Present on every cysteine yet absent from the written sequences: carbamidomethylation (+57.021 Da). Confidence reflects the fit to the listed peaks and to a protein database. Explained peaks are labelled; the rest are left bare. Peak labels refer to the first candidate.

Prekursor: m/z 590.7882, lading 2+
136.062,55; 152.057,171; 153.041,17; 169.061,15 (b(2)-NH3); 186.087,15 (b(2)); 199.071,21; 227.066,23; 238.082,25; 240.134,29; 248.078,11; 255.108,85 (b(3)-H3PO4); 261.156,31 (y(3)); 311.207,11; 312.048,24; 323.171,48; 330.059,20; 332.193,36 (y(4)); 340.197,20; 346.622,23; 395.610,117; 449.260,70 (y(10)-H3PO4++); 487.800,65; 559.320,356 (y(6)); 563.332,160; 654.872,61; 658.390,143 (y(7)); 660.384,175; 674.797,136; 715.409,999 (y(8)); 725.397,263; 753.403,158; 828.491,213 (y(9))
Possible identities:
#1 ANS(ph)LGVLNAGGK (99%)
Molecular formula: C46H82N15O19P; Precursor mass error: -2.6 ppm; Protein match: Kinesin light chain (Klc1, A0A5F8MPZ2); Residues the ladder does not order: A1-N2, L7-N8, G10-K12

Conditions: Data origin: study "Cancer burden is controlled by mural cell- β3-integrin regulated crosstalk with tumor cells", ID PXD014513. Sample organism: Mus musculus. Sample conditions: extract: TiO2 phosphopeptide enrichment. Protein digestion was performed with trypsin. MS/MS acquired on Q Exactive Plus.